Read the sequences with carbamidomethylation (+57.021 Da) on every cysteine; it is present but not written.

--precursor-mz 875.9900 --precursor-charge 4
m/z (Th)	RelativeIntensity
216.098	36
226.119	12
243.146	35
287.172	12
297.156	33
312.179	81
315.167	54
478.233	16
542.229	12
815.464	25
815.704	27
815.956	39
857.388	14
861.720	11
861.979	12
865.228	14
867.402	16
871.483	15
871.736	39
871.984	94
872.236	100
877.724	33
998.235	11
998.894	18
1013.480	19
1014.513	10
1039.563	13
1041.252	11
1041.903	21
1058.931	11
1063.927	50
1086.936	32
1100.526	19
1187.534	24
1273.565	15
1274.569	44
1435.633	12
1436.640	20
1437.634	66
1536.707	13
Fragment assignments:
b2-NH3	226.119
b2	243.146
int LNS-H2O	297.156
y2	312.179
int LNS	315.167
prec-H2O(4+)	871.483
prec-NH3(4+)	871.736
prec-NH3(4+) iso1	871.984
prec-NH3(4+) iso2	872.236
y26(3+)	998.235
y27(3+)	1041.252
b28(3+)	1063.927
y28(3+)	1086.936
Match: NKHEFTILVTLKQTHLNSGVILSIHHLDHR [toss-up, 60%]; or something unlisted [toss-up, 40%]
Neutral mass: 3499.931 Da

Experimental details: Material from Homo sapiens was analysed. Proteins were digested with trypsin. Peptides were fragmented with HCD.